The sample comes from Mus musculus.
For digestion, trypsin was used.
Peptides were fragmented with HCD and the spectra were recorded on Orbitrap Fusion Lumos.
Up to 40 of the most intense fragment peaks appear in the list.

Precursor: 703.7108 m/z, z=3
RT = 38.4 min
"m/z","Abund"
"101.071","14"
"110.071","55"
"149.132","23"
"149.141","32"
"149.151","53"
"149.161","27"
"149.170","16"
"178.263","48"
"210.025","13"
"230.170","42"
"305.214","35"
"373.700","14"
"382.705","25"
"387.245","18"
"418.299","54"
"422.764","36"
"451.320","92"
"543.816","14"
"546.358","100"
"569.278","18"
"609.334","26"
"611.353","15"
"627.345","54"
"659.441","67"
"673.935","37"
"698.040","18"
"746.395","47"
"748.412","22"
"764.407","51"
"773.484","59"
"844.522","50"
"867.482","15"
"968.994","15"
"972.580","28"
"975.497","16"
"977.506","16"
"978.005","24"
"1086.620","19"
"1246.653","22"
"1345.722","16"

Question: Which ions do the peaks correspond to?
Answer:
- 101.071: immonium Q
- 110.071: immonium H
- 305.214: intact tag
- 382.705: y3++
- 418.299: b1
- 451.320: y1
- 546.358: b2
- 569.278: y6++
- 611.353: y2
- 659.441: b3
- 698.040: precursor-NH3+++
- 746.395: y3-H2O
- 764.407: y3
- 773.484: b4
- 844.522: b5
- 972.580: b6
- 1086.620: b7
- 1246.653: b8
- 1345.722: b9

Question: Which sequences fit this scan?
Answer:
* (tmtpro)-LQINAQNC(cam)VH(ox)C(cam)K(tmtpro): 0.90